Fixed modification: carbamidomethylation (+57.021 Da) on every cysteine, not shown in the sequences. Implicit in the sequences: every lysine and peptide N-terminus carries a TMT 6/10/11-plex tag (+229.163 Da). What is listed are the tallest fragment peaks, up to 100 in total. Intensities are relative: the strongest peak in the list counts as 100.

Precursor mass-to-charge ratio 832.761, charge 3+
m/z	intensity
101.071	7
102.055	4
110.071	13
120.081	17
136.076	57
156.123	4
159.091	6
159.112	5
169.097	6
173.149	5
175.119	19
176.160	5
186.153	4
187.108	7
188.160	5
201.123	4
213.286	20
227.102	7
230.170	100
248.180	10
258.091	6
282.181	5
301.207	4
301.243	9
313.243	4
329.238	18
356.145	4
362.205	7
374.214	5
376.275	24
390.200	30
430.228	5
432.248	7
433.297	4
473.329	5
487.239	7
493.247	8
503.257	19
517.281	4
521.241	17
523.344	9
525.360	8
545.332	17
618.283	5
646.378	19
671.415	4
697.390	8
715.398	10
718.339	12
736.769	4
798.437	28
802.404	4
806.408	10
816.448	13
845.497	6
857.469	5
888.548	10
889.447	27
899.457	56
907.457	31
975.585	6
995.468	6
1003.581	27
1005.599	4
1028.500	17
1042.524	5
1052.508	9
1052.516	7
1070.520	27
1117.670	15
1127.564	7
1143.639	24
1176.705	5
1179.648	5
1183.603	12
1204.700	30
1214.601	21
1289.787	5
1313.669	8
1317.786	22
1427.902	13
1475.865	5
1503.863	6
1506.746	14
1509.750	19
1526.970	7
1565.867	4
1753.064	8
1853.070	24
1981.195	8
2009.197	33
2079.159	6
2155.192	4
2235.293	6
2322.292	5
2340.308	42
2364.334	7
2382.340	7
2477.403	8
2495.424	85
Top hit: AMLTCTYLVSVEPALDEQAR
P(correct): 0.99
PTMs: only the fixed ones
Molecular formula: C105[13C]4H179N26[15N]O35S2
Matched intensity: 37%
Backbone bonds with an ion: 17 of 19
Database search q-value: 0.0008
Taxon: Homo sapiens
Observed mass: 2495.261 Da
Explained peaks: tag ion 230.170; immonium Y 136.076; y8 899.457; b6 907.457; b6-H2O 889.447; b7 1070.520; y11 1214.601; b4 646.378; y1 175.119; y4 503.257; y9 1028.500; b3 545.332; b8 1183.603; b5 806.408; b7-H2O 1052.508; y12 1313.669; y10 1127.564; immonium Q 101.071; b2 432.248; y5 618.283; a7 1042.524; internal-PAL 282.181; y3 374.214; b1 301.207; y7 802.404; immonium E 102.055

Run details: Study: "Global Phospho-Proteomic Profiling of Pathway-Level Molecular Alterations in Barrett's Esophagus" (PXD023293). The sample derives from Homo sapiens. Sample conditions: material: esophageal biopsy; multiplexed: Barrett's esophagus, paired adjacent normal and non-Barrett's control biopsies. The protease here was trypsin. Acquisition instrument: Q Exactive HF-X. Charge deconvolution was applied to those fragments whose charge was readable.